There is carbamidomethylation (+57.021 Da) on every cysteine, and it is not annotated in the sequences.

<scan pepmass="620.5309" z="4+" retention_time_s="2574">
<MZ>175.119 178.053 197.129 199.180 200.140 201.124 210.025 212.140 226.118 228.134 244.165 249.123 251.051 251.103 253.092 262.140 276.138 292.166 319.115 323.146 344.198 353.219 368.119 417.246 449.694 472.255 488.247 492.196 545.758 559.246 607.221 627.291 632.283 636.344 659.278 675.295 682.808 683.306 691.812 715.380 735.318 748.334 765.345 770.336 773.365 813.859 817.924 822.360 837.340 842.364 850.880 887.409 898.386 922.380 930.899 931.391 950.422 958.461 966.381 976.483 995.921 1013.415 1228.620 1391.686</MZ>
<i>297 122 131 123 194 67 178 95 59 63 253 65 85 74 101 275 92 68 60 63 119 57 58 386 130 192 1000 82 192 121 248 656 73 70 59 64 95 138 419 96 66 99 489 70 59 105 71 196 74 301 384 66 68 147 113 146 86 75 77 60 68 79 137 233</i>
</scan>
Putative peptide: M(ox)KPVFCGNFEYDARESDLER
ID confidence: near certain, 99%
Next best: none in contention
Molecular formula: C106H159N29O36S2
Calculated monoisotopic mass: 2478.0944 Da
Precursor error: +0.0 ppm
Cleavages seen: 12 of 19
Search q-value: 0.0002
Stretches of unproven order: M1-K2, P3-V4, F5-C6, A13-E15, S16-D17, L18-E19
Fragment annotation: 175.119 (y1); 417.246 (y3); 488.247 (y8++); 545.758 (y9++); 627.291 (y10++); 691.812 (y11++); 765.345 (y12++); 822.360 (y13++); 850.880 (y14++); 735.318 (y18+++); 276.138 (b2); 472.255 (b4); 950.422 (b8); 930.899 (b15++); 887.409 (y7-NH3); 958.461 (y8-NH3); 682.808 (y11-H2O++); 683.306 (y11-NH3++); 813.859 (y13-NH3++); 842.364 (y14-NH3++); 995.921 (y16-NH3++); 212.140 (b2-CH4SO); 922.380 (b15-NH3++); 197.129 (internal-PV); 344.198 (internal-PVF); 675.295 (internal-PVFCGN)

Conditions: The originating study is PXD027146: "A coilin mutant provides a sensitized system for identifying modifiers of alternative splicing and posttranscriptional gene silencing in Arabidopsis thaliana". Species: Arabidopsis thaliana. Experimental condition: strain: Col-0; material: seedlings; time: 2 weeks old. Proteins were cut into peptides with trypsin. MS instrument: Q Exactive | fragmentation: HCD.